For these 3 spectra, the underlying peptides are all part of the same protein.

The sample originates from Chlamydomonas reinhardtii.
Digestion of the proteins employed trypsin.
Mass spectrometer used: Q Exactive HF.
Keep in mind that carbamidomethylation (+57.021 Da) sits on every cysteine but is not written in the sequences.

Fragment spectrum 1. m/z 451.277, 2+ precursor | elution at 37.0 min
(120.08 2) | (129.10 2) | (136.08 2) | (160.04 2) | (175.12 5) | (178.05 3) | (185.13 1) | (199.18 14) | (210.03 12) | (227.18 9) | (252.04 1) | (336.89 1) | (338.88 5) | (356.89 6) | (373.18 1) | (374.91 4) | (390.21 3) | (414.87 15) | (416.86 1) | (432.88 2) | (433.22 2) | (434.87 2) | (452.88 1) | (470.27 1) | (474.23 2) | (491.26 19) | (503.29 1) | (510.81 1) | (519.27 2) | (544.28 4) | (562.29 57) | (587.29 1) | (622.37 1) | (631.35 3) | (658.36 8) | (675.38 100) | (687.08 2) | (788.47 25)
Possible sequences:
1. ILIATTNR (99%)
Interpreted peaks: 175.12 y1; 185.13 int(IA); 199.18 a2; 227.18 b2; 373.18 y3-NH3; 390.21 y3; 474.23 y4-NH3; 491.26 y4; 544.28 y5-H2O; 562.29 y5; 658.36 y6-NH3; 675.38 y6; 788.47 y7

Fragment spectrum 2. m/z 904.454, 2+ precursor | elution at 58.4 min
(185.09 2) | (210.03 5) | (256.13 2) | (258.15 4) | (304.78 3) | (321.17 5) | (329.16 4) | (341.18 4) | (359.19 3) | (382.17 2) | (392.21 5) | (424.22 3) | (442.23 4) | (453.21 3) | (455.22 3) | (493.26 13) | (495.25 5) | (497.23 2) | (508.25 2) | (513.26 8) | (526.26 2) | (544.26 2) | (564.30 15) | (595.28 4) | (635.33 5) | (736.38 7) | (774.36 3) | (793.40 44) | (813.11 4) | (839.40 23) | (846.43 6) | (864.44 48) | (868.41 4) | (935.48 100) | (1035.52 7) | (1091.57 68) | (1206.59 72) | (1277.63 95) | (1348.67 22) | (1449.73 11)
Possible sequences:
1. SGITTAADGVAAGTAATASSK (99%)
Interpreted peaks: 258.15 b3; 321.17 y3; 341.18 b4-H2O; 359.19 b4; 392.21 y4; 424.22 y10-NH3++; 442.23 b5-H2O; 493.26 y5; 513.26 b6-H2O; 564.30 y6; 635.33 y7; 736.38 y8; 774.36 b9; 793.40 y9; 846.43 y10-H2O; 864.44 y10; 935.48 y11; 1091.57 y13; 1206.59 y14; 1277.63 y15; 1348.67 y16; 1449.73 y17

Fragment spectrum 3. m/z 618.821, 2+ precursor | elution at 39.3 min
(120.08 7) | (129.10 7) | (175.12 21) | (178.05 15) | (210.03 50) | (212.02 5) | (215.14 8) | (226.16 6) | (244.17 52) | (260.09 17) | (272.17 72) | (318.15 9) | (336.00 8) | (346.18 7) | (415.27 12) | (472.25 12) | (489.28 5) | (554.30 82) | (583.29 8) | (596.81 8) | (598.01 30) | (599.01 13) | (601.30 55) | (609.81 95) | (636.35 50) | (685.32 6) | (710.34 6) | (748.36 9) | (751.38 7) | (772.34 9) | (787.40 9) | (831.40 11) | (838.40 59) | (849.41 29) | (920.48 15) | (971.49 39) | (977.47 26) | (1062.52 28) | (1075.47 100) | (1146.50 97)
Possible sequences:
1. ELRSDFTVNR (99%)
Interpreted peaks: 120.08 imm. F; 175.12 y1; 215.14 a2; 472.25 y4-NH3; 489.28 y4; 554.30 y9++; 583.29 b5-H2O; 601.30 b5; 609.81 p-H2O++; 636.35 y5; 748.36 b6; 751.38 y6; 831.40 b7-H2O; 838.40 y7; 849.41 b7; 977.47 y8-NH3; 1062.52 b9

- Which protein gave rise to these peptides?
  3-beta hydroxysteroid dehydrogenase/isomerase domain-containing protein (CHLRE_12g518650v5, A8J664).

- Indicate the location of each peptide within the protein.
  SGITTAADGVAAGTAATASSK (6-26), ELRSDFTVNR (327-336), ILIATTNR (337-344).

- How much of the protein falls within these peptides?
  10% (39 of 401 residues).